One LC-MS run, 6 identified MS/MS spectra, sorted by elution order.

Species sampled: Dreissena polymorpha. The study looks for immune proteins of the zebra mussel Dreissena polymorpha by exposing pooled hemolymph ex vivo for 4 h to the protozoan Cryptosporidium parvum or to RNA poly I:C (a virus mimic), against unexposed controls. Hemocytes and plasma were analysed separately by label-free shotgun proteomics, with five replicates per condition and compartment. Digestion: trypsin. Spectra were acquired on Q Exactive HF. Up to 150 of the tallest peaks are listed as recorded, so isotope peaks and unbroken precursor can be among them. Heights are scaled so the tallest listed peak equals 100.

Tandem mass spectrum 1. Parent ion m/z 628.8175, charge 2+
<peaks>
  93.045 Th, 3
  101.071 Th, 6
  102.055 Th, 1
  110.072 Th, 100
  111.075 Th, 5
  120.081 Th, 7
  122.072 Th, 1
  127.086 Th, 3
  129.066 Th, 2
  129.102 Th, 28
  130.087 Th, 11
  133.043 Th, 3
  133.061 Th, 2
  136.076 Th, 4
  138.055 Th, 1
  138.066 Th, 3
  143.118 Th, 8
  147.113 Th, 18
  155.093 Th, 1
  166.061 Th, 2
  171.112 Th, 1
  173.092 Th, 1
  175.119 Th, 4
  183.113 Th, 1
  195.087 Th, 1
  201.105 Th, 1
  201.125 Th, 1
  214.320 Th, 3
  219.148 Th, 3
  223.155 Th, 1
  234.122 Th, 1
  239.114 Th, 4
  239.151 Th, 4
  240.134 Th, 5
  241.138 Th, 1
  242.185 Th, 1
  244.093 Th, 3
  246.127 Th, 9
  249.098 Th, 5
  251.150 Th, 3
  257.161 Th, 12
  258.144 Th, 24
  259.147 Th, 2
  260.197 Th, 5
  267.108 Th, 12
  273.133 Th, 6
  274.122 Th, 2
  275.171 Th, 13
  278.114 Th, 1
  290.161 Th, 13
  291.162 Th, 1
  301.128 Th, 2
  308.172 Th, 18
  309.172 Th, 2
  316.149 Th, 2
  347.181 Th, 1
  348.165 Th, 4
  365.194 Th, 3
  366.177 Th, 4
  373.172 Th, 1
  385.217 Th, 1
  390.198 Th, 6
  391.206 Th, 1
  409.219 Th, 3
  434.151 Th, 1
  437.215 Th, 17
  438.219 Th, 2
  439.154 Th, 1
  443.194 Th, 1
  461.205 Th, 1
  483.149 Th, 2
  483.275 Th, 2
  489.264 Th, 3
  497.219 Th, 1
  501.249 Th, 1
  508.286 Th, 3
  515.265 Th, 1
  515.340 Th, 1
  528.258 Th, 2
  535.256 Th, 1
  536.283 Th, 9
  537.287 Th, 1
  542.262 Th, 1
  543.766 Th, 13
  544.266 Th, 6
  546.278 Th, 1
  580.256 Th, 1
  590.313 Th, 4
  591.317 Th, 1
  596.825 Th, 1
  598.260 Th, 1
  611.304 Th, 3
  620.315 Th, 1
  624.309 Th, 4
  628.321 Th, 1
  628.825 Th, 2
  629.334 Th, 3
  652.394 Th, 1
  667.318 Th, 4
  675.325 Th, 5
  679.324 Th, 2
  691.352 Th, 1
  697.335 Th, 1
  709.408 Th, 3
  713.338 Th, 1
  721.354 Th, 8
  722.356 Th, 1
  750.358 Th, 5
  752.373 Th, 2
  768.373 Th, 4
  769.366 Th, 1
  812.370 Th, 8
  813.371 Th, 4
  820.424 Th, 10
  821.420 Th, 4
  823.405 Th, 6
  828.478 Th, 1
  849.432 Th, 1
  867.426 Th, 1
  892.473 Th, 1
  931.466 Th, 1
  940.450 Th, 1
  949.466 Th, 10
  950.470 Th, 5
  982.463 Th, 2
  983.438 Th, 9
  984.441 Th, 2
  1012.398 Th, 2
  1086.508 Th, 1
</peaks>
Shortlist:
1. GIHEVMTVDQK (prob. 0.99)
Assigned peaks: y(1) at 147.113 | y(2) at 275.171 | y(3) at 390.198 | y(4) at 489.264 | y(5) at 590.313 | y(6) at 721.354 | y(7) at 820.424 | y(8) at 949.466 | y(9)++ at 543.766 | b(2) at 171.112 | b(3) at 308.172 | b(4) at 437.215 | b(5) at 536.283 | b(6) at 667.318 | b(7) at 768.373 | b(9) at 982.463 | y(1)-H2O at 129.102 | y(1)-NH3 at 130.087 | y(2)-H2O at 257.161 | y(2)-NH3 at 258.144 | y(3)-NH3 at 373.172 | y(9)-NH3++ at 535.256 | b(3)-H2O at 290.161 | b(7)-H2O at 750.358 | b(8)-H2O at 849.432 | a(2) at 143.118 | a(4) at 409.219 | a(5) at 508.286 | TV-H2O internal at 183.113 | TV internal at 201.125 | IH-CO internal at 223.155 | HE-CO internal at 239.114 | DQ internal at 244.093 | HE-H2O internal at 249.098 | IH internal at 251.150 | HE internal at 267.108 | TVD internal at 316.149 | HEV-H2O internal at 348.165 | HEV internal at 366.177 | EVMT internal at 461.205 | HEVM internal at 497.219 | immonium Q at 101.071 | immonium E at 102.055 | immonium H at 110.072 | immonium H 13C at 111.075 | y(2)-NH3 13C at 259.147 | b(3)-H2O 13C at 291.162 | b(3) 13C at 309.172 | b(4) 13C at 438.219 | b(5) 13C at 537.287 | y(9)++ 13C at 544.266 | y(5) 13C at 591.317 | y(6) 13C at 722.356 | y(7) 13C at 821.420 | y(8) 13C at 950.470

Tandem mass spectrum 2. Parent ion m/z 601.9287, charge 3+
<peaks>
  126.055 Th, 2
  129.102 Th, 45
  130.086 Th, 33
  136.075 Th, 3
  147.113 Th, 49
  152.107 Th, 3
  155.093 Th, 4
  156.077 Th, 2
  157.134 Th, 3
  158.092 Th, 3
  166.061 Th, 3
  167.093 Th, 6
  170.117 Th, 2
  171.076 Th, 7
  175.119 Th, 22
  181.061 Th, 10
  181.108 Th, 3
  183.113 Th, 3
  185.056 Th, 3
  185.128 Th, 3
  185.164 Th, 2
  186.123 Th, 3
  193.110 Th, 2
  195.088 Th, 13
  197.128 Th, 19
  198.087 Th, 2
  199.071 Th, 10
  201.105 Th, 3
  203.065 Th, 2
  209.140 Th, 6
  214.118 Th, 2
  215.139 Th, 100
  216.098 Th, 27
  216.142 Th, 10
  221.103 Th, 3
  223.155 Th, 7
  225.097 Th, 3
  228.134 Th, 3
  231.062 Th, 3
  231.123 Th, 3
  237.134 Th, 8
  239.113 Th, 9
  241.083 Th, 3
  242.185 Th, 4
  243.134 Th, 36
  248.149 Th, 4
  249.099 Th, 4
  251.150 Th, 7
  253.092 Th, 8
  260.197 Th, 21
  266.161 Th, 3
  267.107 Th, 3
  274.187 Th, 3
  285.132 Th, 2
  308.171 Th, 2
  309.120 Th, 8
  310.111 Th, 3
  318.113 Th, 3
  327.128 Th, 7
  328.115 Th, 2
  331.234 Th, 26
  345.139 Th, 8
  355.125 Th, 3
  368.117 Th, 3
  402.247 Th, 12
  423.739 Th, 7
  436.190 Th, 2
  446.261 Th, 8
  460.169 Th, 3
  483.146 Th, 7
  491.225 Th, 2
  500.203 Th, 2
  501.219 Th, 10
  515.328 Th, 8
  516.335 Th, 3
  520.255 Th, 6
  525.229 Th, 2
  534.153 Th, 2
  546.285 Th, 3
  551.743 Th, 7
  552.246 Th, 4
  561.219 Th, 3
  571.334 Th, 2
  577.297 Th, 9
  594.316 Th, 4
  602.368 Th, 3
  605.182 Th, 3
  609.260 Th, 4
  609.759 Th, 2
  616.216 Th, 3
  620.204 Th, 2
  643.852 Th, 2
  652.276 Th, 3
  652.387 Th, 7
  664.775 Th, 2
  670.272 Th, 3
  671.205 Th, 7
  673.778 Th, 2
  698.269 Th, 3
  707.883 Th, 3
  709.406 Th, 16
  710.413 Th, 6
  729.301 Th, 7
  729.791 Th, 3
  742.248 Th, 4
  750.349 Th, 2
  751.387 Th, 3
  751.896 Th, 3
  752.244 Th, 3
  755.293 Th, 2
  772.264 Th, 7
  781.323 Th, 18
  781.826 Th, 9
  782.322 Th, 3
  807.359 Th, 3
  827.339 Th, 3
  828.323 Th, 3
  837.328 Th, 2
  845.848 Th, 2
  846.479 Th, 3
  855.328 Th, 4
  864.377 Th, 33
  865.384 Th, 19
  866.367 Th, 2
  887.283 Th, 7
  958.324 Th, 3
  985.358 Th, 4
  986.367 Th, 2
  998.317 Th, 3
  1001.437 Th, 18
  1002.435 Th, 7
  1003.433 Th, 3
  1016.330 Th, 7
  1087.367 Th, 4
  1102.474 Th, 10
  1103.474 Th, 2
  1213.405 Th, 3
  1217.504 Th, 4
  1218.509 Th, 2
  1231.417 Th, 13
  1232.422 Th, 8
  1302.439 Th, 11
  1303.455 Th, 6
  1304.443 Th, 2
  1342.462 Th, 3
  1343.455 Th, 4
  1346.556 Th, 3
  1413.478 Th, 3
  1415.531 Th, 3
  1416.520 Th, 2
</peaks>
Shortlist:
1. LESQEDTHGDDMDALK (prob. 0.99)
Assigned peaks: y(1) at 147.113 | y(2) at 260.197 | y(3) at 331.234 | y(4) at 446.261 | y(5) at 577.297 | y(7) at 807.359 | y(8) at 864.377 | y(9) at 1001.437 | y(9)++ at 501.219 | y(10) at 1102.474 | y(10)++ at 551.743 | y(11) at 1217.504 | y(11)++ at 609.260 | y(12) at 1346.556 | y(12)++ at 673.778 | y(14)++ at 781.323 | y(15)++ at 845.848 | b(2) at 243.134 | y(1)-H2O at 129.102 | y(1)-NH3 at 130.086 | y(2)-H2O at 242.185 | y(12)-H2O++ at 664.775 | y(13)-NH3++ at 729.301 | y(15)-NH3++ at 837.328 | a(2) at 215.139 | AL-CO internal at 157.134 | HG-CO internal at 167.093 | AL internal at 185.128 | HG internal at 195.088 | SQ-H2O internal at 198.087 | DD-CO internal at 203.065 | SQ internal at 216.098 | TH-H2O internal at 221.103 | DD internal at 231.062 | TH internal at 239.113 | MDA internal at 318.113 | ESQ-H2O internal at 327.128 | ESQ internal at 345.139 | SQED internal at 460.169 | a(2) 13C at 216.142 | y(10)++ 13C at 552.246 | y(11)++ 13C at 609.759 | y(14)++ 13C at 781.826 | y(14)++ 13C2 at 782.322 | y(8) 13C at 865.384 | y(9) 13C at 1002.435 | y(9) 13C2 at 1003.433 | y(10) 13C at 1103.474 | y(11) 13C at 1218.509

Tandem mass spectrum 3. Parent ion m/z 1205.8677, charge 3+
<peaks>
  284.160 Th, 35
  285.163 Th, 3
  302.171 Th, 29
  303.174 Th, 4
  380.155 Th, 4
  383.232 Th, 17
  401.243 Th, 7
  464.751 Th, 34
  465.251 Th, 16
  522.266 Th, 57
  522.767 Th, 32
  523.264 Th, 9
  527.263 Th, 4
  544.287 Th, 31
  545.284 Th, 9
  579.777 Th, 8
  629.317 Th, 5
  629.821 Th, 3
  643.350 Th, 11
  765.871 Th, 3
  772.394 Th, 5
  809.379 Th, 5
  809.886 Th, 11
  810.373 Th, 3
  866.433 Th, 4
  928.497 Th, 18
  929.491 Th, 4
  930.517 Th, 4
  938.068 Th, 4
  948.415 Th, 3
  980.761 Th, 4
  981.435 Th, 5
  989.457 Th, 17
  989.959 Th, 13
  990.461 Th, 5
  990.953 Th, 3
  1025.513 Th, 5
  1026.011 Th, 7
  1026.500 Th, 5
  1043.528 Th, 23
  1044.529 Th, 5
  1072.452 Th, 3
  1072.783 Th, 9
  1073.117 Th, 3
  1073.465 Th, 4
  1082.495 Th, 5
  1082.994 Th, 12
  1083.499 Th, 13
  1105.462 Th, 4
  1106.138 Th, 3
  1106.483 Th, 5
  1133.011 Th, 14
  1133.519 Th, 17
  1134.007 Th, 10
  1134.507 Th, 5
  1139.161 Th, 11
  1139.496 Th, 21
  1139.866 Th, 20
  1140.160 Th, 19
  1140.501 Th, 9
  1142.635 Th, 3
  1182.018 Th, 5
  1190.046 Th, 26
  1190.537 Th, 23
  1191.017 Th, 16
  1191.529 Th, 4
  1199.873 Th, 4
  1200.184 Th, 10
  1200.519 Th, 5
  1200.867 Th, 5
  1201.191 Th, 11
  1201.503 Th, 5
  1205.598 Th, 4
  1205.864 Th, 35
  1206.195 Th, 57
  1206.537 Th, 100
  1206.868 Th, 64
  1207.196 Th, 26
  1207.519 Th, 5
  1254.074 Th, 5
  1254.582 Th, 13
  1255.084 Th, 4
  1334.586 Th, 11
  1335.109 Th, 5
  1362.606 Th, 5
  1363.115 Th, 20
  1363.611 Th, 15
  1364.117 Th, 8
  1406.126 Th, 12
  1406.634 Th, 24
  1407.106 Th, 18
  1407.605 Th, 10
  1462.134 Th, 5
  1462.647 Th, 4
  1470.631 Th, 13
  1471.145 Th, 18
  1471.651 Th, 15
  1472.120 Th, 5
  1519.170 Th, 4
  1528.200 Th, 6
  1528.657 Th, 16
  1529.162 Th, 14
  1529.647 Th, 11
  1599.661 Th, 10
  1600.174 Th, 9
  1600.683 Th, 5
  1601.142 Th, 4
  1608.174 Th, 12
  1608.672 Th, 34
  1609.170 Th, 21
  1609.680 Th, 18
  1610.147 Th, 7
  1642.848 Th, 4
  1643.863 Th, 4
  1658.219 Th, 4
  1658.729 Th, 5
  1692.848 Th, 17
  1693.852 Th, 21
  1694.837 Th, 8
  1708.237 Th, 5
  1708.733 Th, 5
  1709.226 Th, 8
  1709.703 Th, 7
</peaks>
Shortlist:
1. SITVC[Carbamidomethyl]DESGC[Carbamidomethyl]KNTGESC[Carbamidomethyl]LSC[Carbamidomethyl]IVDDREVPGNTR (prob. 0.99)
Assigned peaks: y(5) at 544.287 | y(6) at 643.350 | y(7) at 772.394 | y(8) at 928.497 | y(8)++ at 464.751 | y(9) at 1043.528 | y(9)++ at 522.266 | y(10)++ at 579.777 | y(11)++ at 629.317 | y(13)++ at 765.871 | y(14)++ at 809.379 | y(17)++ at 989.457 | y(19)++ at 1082.495 | y(20)++ at 1133.011 | y(21)++ at 1190.046 | y(22)++ at 1254.074 | y(24)++ at 1362.606 | y(25)++ at 1406.126 | y(26)++ at 1470.631 | y(28)++ at 1608.174 | y(30)++ at 1708.237 | y(30)+++ at 1139.161 | b(3) at 302.171 | b(4) at 401.243 | y(5)-NH3 at 527.263 | y(9)-H2O at 1025.513 | y(9)-NH3 at 1026.500 | y(26)-NH3++ at 1462.134 | y(27)-H2O++ at 1519.170 | y(28)-NH3++ at 1599.661 | b(3)-H2O at 284.160 | b(4)-H2O at 383.232 | parent-H2O+++ at 1199.873 | parent-NH3+++ at 1200.184 | parent+++ at 1205.864 | b(3)-H2O 13C at 285.163 | b(3) 13C at 303.174 | y(8)++ 13C at 465.251 | y(9)++ 13C at 522.767 | y(9)++ 13C2 at 523.264 | y(11)++ 13C at 629.821 | y(17)++ 13C at 989.959 | y(17)++ 13C2 at 990.461 | y(9) 13C at 1044.529 | y(20)++ 13C at 1133.519 | y(30)+++ 13C at 1139.496 | parent-NH3+++ 13C at 1200.519 | parent+++ 13C at 1206.195 | parent+++ 13C2 at 1206.537 | parent+++ 13C3 at 1206.868 | y(22)++ 13C at 1254.582 | y(22)++ 13C2 at 1255.084 | y(25)++ 13C at 1406.634 | y(26)-NH3++ 13C at 1462.647 | y(26)++ 13C at 1471.145 | y(26)++ 13C2 at 1471.651 | y(28)-NH3++ 13C at 1600.174 | y(28)-NH3++ 13C2 at 1600.683 | y(28)++ 13C at 1608.672 | y(28)++ 13C2 at 1609.170 | y(28)++ 13C3 at 1609.680 | y(30)++ 13C at 1708.733 | y(30)++ 13C2 at 1709.226

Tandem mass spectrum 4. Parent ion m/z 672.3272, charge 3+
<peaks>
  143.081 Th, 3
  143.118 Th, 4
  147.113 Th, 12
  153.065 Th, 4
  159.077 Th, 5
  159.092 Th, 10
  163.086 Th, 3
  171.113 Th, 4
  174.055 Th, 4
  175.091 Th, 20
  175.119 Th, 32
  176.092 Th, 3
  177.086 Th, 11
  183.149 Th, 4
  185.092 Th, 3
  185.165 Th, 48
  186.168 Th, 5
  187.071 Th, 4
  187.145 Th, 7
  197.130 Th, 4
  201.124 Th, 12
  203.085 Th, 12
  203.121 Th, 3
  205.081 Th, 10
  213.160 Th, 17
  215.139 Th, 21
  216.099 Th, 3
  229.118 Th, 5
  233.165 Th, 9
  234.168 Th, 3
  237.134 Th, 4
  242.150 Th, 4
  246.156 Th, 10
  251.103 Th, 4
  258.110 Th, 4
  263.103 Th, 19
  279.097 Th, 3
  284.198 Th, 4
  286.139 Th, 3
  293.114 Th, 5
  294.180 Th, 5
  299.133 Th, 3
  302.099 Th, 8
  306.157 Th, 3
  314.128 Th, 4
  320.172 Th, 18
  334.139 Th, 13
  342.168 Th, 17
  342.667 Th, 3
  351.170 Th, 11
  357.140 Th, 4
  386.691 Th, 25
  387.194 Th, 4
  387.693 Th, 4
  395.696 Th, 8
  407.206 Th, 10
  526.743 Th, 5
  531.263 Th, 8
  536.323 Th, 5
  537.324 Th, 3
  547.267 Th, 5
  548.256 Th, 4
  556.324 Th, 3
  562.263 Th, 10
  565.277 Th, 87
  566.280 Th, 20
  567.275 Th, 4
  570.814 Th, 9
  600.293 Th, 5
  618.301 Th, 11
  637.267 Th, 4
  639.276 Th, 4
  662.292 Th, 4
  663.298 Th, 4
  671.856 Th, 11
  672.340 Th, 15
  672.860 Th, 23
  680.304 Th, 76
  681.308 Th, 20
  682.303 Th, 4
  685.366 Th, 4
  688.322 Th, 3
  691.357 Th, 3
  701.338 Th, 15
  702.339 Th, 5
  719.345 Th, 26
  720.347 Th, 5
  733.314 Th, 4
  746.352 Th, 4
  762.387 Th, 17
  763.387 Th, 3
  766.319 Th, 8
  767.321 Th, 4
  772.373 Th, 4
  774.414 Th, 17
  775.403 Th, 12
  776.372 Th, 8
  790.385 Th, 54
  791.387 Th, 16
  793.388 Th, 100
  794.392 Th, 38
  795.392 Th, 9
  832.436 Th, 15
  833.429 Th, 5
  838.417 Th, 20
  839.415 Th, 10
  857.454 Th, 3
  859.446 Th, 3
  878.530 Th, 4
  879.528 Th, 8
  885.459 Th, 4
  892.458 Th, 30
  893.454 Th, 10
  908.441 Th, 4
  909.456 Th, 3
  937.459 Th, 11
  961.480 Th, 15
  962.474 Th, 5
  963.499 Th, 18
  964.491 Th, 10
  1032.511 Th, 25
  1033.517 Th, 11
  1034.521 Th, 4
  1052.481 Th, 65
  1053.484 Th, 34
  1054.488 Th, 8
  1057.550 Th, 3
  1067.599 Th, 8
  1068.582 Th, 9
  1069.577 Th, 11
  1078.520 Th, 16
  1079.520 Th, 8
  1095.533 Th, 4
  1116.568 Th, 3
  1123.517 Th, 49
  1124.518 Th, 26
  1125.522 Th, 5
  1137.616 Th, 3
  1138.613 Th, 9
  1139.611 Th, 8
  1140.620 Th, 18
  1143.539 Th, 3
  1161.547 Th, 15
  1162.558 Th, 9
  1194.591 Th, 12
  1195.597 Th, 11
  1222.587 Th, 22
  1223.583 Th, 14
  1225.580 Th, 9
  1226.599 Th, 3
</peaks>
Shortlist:
1. RYPGGSTAFDAVIDGTTMR (prob. 0.99)
Assigned peaks: y(1) at 175.119 | y(2) at 306.157 | y(3) at 407.206 | y(5) at 565.277 | y(6) at 680.304 | y(7) at 793.388 | y(8) at 892.458 | y(9) at 963.499 | y(10) at 1078.520 | y(11) at 1225.580 | b(2) at 320.172 | b(5) at 531.263 | b(6) at 618.301 | b(7) at 719.345 | b(8) at 790.385 | b(8)++ at 395.696 | b(9) at 937.459 | b(10) at 1052.481 | b(10)++ at 526.743 | b(11) at 1123.517 | b(11)++ at 562.263 | b(12) at 1222.587 | y(5)-H2O at 547.267 | y(5)-NH3 at 548.256 | y(6)-H2O at 662.292 | b(6)-H2O at 600.293 | b(7)-H2O at 701.338 | b(7)-H2O++ at 351.170 | b(8)-H2O at 772.373 | b(8)-H2O++ at 386.691 | a(7) at 691.357 | a(8) at 762.387 | a(9) at 909.456 | a(12) at 1194.591 | AV-CO internal at 143.118 | GT internal at 159.077 | AV internal at 171.113 | VI-CO internal at 185.165 | DA internal at 187.071 | ID-CO internal at 201.124 | VI internal at 213.160 | ID internal at 229.118 | FD internal at 263.103 | AVI internal at 284.198 | DAV internal at 286.139 | PGGS internal at 299.133 | AFD internal at 334.139 | VI-CO internal 13C at 186.168 | b(8)-H2O++ 13C at 387.194 | b(8)-H2O++ 13C2 at 387.693 | y(5) 13C at 566.280 | y(6) 13C at 681.308 | b(7)-H2O 13C at 702.339 | b(7) 13C at 720.347 | a(8) 13C at 763.387 | b(8) 13C at 791.387 | y(7) 13C at 794.392 | y(7) 13C2 at 795.392 | y(8) 13C at 893.454 | b(10) 13C at 1053.484 | b(10) 13C2 at 1054.488 | y(10) 13C at 1079.520 | b(11) 13C at 1124.518 | b(11) 13C2 at 1125.522 | a(12) 13C at 1195.597 | b(12) 13C at 1223.583

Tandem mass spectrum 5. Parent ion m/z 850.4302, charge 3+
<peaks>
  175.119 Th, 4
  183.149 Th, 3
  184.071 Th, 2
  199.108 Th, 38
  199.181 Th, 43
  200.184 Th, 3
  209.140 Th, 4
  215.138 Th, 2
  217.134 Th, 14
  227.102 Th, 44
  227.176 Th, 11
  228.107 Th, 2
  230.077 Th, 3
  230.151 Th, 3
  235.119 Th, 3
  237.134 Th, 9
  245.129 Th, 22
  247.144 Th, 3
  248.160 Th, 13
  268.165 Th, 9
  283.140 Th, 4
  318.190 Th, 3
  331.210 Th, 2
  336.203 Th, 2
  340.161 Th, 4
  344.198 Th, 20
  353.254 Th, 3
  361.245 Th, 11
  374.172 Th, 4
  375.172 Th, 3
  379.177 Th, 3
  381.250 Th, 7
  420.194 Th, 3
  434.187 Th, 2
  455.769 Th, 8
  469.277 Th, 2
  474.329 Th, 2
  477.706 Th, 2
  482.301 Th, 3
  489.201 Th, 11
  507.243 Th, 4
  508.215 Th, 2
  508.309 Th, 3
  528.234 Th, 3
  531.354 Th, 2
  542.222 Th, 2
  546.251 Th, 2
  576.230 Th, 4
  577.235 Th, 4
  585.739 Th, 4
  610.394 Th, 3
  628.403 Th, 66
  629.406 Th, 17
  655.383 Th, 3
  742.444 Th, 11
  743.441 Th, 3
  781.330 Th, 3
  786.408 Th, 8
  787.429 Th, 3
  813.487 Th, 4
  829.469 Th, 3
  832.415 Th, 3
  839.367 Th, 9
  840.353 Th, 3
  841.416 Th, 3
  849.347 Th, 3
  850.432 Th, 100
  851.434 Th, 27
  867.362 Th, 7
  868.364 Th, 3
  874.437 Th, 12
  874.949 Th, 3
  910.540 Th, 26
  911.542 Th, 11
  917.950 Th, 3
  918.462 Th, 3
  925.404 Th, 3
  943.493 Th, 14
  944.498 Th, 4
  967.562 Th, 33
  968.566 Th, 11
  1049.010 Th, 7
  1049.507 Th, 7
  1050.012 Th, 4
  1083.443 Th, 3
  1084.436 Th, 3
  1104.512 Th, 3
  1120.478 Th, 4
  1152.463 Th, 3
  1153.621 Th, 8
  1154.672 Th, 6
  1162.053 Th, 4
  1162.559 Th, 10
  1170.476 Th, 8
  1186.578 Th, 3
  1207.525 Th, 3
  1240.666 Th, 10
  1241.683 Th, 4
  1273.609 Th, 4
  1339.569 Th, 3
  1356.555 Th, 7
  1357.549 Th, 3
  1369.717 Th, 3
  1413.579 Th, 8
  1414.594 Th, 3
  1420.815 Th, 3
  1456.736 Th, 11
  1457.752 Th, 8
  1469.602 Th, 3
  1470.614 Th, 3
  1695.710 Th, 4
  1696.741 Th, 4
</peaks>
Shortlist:
1. IIPEFDSPGHSESWGPANPGLLTK (prob. 0.99)
Assigned peaks: y(2) at 248.160 | y(3) at 361.245 | y(4) at 474.329 | y(5) at 531.354 | y(6) at 628.403 | y(7) at 742.444 | y(8) at 813.487 | y(9) at 910.540 | y(9)++ at 455.769 | y(10) at 967.562 | y(11) at 1153.621 | y(12) at 1240.666 | y(13) at 1369.717 | y(14) at 1456.736 | y(17)++ at 874.437 | y(18)++ at 917.950 | y(20)++ at 1049.010 | y(22)++ at 1162.053 | b(2) at 227.176 | y(2)-H2O at 230.151 | y(6)-H2O at 610.394 | y(21)-H2O++ at 1104.512 | b(11)-H2O at 1162.559 | a(2) at 199.181 | parent+++ at 850.432 | PE-CO internal at 199.108 | LT internal at 215.138 | PE internal at 227.102 | PGL internal at 268.165 | PAN internal at 283.140 | GPAN internal at 340.161 | PEF internal at 374.172 | PGLL internal at 381.250 | PGLLT internal at 482.301 | PEFD internal at 489.201 | PGHSE internal at 508.215 | PEFDS internal at 576.230 | a(2) 13C at 200.184 | PE internal 13C at 228.107 | y(6) 13C at 629.406 | y(7) 13C at 743.441 | y(9) 13C at 911.542 | y(10) 13C at 968.566 | y(20)++ 13C at 1049.507 | y(20)++ 13C2 at 1050.012

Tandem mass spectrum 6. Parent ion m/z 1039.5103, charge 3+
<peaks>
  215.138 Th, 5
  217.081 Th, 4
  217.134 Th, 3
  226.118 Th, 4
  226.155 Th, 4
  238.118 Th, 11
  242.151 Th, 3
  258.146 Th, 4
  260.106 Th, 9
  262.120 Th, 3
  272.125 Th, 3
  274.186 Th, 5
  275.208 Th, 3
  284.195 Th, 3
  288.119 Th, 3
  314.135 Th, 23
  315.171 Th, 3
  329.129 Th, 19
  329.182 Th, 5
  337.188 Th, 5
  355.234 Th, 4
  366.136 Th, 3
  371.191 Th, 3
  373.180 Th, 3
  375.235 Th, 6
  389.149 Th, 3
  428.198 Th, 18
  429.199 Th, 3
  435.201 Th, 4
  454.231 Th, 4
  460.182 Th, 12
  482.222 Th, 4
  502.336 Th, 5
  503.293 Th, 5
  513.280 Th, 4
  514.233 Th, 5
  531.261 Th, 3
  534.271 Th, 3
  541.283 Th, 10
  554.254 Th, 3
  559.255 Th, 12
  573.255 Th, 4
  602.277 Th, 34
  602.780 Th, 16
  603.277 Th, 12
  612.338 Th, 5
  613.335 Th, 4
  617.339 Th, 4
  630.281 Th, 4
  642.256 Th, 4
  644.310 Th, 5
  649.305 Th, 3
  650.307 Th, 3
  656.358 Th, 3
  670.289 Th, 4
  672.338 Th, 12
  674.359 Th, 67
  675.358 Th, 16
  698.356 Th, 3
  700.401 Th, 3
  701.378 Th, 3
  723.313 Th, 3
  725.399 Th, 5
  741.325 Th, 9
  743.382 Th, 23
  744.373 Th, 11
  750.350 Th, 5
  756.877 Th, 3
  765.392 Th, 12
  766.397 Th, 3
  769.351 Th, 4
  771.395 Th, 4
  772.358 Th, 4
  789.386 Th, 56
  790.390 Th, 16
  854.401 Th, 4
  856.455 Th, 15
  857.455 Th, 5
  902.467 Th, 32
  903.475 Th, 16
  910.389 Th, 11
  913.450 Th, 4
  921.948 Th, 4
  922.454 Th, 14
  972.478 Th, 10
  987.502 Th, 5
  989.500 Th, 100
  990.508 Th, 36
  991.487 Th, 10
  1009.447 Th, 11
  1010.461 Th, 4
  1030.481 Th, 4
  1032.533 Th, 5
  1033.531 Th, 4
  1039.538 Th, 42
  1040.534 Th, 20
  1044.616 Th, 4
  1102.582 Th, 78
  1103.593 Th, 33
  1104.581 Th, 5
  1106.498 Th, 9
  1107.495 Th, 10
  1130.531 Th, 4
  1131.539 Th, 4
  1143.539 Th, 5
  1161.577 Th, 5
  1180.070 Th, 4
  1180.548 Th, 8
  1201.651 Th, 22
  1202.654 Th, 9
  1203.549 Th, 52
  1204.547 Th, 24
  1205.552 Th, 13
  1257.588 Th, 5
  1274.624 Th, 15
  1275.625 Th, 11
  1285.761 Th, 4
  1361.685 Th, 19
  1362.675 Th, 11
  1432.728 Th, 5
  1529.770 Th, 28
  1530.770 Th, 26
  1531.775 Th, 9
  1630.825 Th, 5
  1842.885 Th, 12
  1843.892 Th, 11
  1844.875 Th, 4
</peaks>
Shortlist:
1. MGAEAVLALMDATPDTPAC[Carbamidomethyl]VISLDGNQTVR (prob. 0.99)
Assigned peaks: y(2) at 274.186 | y(3) at 375.235 | y(4) at 503.293 | y(5) at 617.339 | y(6) at 674.359 | y(7) at 789.386 | y(8) at 902.467 | y(9) at 989.500 | y(10) at 1102.582 | y(11) at 1201.651 | y(12) at 1361.685 | y(13) at 1432.728 | y(14) at 1529.770 | y(14)++ at 765.392 | y(15) at 1630.825 | y(17) at 1842.885 | y(17)++ at 921.948 | y(18)++ at 972.478 | b(3) at 260.106 | b(4) at 389.149 | b(5) at 460.182 | b(6) at 559.255 | b(7) at 672.338 | b(8) at 743.382 | b(9) at 856.455 | b(10) at 987.502 | b(13) at 1274.624 | y(7)-NH3 at 772.358 | y(14)-NH3++ at 756.877 | y(17)-NH3++ at 913.450 | a(6) at 531.261 | DT internal at 217.081 | AEA internal at 272.125 | AVL internal at 284.195 | DAT internal at 288.119 | TPD internal at 314.135 | PAC[Carbamidomethyl] internal at 329.129 | QTV internal at 329.182 | AVLA internal at 355.234 | AEAV internal at 371.191 | PAC[Carbamidomethyl]V internal at 428.198 | PDTPA internal at 482.222 | PAC[Carbamidomethyl]VI internal at 541.283 | PDTPAC[Carbamidomethyl] internal at 642.256 | PAC[Carbamidomethyl]V internal 13C at 429.199 | y(6) 13C at 675.358 | y(7) 13C at 790.390 | b(9) 13C at 857.455 | y(8) 13C at 903.475 | y(9) 13C at 990.508 | y(10) 13C at 1103.593 | y(11) 13C at 1202.654 | b(13) 13C at 1275.625 | y(14) 13C at 1530.770 | y(14) 13C2 at 1531.775 | y(17) 13C at 1843.892